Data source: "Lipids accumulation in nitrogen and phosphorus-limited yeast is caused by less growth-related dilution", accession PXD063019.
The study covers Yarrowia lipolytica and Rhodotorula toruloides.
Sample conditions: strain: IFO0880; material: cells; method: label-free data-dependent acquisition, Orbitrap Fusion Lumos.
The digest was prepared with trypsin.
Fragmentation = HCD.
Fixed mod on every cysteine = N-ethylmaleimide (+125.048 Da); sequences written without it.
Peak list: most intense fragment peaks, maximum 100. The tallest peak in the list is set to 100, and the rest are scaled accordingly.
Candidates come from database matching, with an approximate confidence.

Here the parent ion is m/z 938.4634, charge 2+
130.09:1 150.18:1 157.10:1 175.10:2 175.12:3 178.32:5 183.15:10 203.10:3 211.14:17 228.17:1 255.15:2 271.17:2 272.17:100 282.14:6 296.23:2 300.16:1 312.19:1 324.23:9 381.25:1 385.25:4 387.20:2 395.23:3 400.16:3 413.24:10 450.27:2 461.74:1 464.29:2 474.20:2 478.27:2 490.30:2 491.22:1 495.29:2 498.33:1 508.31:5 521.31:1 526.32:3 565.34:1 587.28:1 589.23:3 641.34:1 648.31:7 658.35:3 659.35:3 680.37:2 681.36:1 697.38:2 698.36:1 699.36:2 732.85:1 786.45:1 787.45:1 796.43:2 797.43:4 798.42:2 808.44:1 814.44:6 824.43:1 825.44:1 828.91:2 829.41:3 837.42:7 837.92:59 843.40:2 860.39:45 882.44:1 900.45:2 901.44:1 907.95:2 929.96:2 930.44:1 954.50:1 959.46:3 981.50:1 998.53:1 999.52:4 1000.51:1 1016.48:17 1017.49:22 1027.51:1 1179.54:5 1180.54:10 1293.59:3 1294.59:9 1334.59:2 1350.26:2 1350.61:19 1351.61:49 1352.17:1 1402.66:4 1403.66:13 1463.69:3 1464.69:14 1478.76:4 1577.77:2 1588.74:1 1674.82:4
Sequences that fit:
- TTPLIGNYGVPDNFDPR (0.99)
PTMs: none; Formula: C84H126N22O27; Precursor mass error: -2.1 ppm; Cleavages seen: 13 of 16; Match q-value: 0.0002; Specificity: one end was not made by the enzyme
Peak annotations:
int(GV) 157.10
a2 175.10
y1 175.12
int(PL-CO) 183.15
b2 203.10
int(PL) 211.14
y2-NH3 255.15
y2 272.17
b3-H2O 282.14
b3 300.16
int(TPL) 312.19
int(PLI) 324.23
int(PLIG) 381.25
a4 385.25
y3 387.20
b4-H2O 395.23
b4 413.24
int(PDNF) 474.20
int(PLIGN) 495.29
a5 498.33
b5-H2O 508.31
b5 526.32
b6-H2O 565.34
int(PDNFD) 589.23
y5 648.31
int(PLIGNY) 658.35
b7 697.38
y15^2 837.42
y7 860.39
b9-NH3 900.45
precursor-NH3^2 929.96
y8 959.46
b10-H2O 998.53
b10-NH3 999.52
y9 1016.48
y9 iso1 1017.49
y10 1179.54
y11 1293.59
y12 1350.61
y13 1463.69